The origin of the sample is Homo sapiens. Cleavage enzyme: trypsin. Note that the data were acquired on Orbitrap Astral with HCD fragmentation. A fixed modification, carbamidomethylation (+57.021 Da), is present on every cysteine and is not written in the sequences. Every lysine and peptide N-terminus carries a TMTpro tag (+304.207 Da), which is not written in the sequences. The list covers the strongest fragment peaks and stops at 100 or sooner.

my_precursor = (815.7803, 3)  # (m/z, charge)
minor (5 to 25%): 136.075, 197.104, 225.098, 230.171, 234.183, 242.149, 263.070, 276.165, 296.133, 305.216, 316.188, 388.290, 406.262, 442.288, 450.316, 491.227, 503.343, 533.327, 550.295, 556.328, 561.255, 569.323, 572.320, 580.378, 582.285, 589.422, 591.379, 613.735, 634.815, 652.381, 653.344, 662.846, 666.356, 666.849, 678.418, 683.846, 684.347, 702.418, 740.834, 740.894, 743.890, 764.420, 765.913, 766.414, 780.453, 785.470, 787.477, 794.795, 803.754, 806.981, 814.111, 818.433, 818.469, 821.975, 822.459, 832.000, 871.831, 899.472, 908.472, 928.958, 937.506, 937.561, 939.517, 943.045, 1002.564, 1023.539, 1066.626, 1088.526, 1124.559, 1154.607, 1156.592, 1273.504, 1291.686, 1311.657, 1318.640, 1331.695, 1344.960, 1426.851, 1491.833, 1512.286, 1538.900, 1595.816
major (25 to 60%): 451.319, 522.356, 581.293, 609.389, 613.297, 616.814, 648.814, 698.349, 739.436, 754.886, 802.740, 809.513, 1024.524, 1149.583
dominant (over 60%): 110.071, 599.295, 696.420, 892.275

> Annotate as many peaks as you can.
| m/z | ion |
|---|---|
| 451.319 | y1 |
| 522.356 | y2 |
| 609.389 | y3 |
| 696.420 | y4 |
| 809.513 | y5 |
| 937.561 | y6 |
| 406.262 | b1 |
| 569.323 | b2 |
| 739.436 | b4 |
| 1088.526 | b7 |
| 613.297 | b8++ |
| 648.814 | b9++ |
| 698.349 | b10++ |
| 754.886 | b11++ |
| 591.379 | y3-H2O |
| 678.418 | y4-H2O |
| 1024.524 | b7-CH4SO |
| 1331.695 | b10-CH4SO |
| 296.133 | internal SHA |
| 110.071 | immonium H |
| 136.075 | immonium Y |
| 305.216 | whole tag |

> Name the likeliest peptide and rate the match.
TYGLM(ox)DSHAVLQISSAK (99%)